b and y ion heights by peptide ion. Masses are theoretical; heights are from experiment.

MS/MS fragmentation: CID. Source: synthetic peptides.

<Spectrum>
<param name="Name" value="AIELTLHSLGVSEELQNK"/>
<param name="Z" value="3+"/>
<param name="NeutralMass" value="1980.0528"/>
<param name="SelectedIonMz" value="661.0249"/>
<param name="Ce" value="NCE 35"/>
<x>261.156 389.214 424.211 473.746 489.785 502.298 518.295 558.798 567.830 602.314 611.346 631.341 641.387 675.867 727.386 740.388 760.384 778.446 796.930 834.452 847.416 860.959 898.973 917.981 978.562 1003.505 1035.583 1134.652</x>
<height>5 5 16 11 11 32 11 11 53 21 63 26 5 11 11 21 53 26 21 26 53 21 100 5 16 16 21 16</height>
<assignment>"y2" "y3" "y7(2+)" "y8(2+)" "b9(2+)" "y4" "b10(2+)" "y10(2+)" "b11(2+)" "y11(2+)" "b12(2+)" "y5" "b6" "b13(2+)" "y13(2+)" "b14(2+)" "y6" "b7" "b15(2+)" "y15(2+)" "y7" "b16(2+)" "y16(2+)" "b17(2+)" "b9" "y9" "b10" "b11"</assignment>
</Spectrum>

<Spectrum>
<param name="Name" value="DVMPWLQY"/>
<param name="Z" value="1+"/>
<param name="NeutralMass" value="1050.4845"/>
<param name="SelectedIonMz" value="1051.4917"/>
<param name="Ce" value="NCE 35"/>
<x>423.224 629.275 706.356 742.359 837.396 870.418</x>
<height>3 6 100 50 24 43</height>
<assignment>"y3" "b5" "y5" "b6" "y6" "b7"</assignment>
</Spectrum>

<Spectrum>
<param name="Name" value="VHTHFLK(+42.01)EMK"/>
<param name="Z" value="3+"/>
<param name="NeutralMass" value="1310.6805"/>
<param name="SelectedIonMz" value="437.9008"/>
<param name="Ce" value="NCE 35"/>
<x>147.113 204.102 237.135 238.124 278.153 289.154 311.658 338.182 345.696 368.200 407.196 419.231 453.253 475.241 487.760 517.775 538.284 577.301 583.295 606.813 622.310 690.385 735.394 837.454 905.499 974.513 1034.542</x>
<height>9 2 33 9 71 1 14 2 16 18 4 53 22 24 5 100 88 49 13 32 9 36 4 18 1 1 2</height>
<assignment>"y1" "y3(2+)" "b2" "b4(2+)" "y2" "y4(2+)" "b5(2+)" "b3" "y5(2+)" "b6(2+)" "y3" "y6(2+)" "b7(2+)" "b4" "y7(2+)" "b8(2+)" "y8(2+)" "y4" "b9(2+)" "y9(2+)" "b5" "y5" "b6" "y6" "b7" "y7" "b8"</assignment>
</Spectrum>

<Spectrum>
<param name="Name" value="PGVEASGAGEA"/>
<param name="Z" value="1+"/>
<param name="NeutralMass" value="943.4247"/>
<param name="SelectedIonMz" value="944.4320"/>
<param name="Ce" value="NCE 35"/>
<x>383.193 404.178 454.230 491.210 541.262 562.247 598.283 669.320 691.289 726.342 855.384</x>
<height>17 2 34 11 10 9 13 52 6 12 100</height>
<assignment>"b4" "y5" "b5" "y6" "b6" "y7" "b7" "b8" "y8" "b9" "b10"</assignment>
</Spectrum>

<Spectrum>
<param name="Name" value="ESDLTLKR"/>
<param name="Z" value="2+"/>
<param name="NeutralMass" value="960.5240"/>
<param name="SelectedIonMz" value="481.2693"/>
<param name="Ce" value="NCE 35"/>
<x>175.119 303.214 315.719 373.232 416.298 517.346 630.430 745.457</x>
<height>17 17 67 17 100 67 33 17</height>
<assignment>"y1" "y2" "y5(2+)" "y6(2+)" "y3" "y4" "y5" "y6"</assignment>
</Spectrum>

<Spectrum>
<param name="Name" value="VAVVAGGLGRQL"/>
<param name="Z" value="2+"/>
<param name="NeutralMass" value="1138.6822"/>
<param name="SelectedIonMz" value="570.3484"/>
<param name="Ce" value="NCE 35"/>
<x>171.113 260.160 270.181 369.250 416.262 435.761 440.287 473.283 485.296 497.308 504.801 520.814 554.330 586.367 643.389 667.414 700.410 724.435 771.447 870.516 880.536 969.584 1008.595</x>
<height>3 10 15 12 15 3 42 47 23 16 100 5 10 9 23 33 72 16 39 16 44 7 11</height>
<assignment>"b2" "y2" "b3" "b4" "y3" "y9(2+)" "b5" "y4" "y10(2+)" "b6" "b11(2+)" "y11(2+)" "b7" "y5" "y6" "b8" "y7" "b9" "y8" "y9" "b10" "y10" "b11"</assignment>
</Spectrum>

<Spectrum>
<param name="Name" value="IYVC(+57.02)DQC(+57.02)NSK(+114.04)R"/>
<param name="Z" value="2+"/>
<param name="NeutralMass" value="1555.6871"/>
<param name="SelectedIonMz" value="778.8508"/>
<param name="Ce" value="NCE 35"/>
<x>277.155 376.223 417.257 504.289 511.228 536.254 591.243 618.332 640.777 651.281 722.309 906.421 939.370 1021.448 1053.413 1140.445 1181.479 1280.547 1382.583</x>
<height>17 8 6 15 2 4 34 16 100 12 49 30 3 31 3 1 40 14 6</height>
<assignment>"b2" "b3" "y2" "y3" "y7(2+)" "b4" "y8(2+)" "y4" "y9(2+)" "b5" "y10(2+)" "y6" "b7" "y7" "b8" "b9" "y8" "y9" "b10"</assignment>
</Spectrum>

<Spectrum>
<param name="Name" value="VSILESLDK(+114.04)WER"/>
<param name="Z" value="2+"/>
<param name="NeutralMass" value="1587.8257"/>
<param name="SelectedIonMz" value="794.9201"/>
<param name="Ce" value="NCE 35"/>
<x>300.192 304.162 413.276 480.749 490.241 524.265 542.318 550.303 588.786 629.350 643.343 645.328 701.870 707.864 732.379 742.435 745.386 847.406 857.461 960.490 1047.522 1099.599 1176.564 1285.679 1289.648 1402.733 1414.721</x>
<height>7 14 10 3 37 11 8 2 6 5 3 36 34 3 48 9 21 74 16 32 100 21 65 12 22 2 16</height>
<assignment>"b3" "y2" "b4" "y6(2+)" "y3" "y7(2+)" "b5" "b9(2+)" "y8(2+)" "b6" "b10(2+)" "y9(2+)" "y10(2+)" "b11(2+)" "y4" "b7" "y11(2+)" "y5" "b8" "y6" "y7" "b9" "y8" "b10" "y9" "y10" "b11"</assignment>
</Spectrum>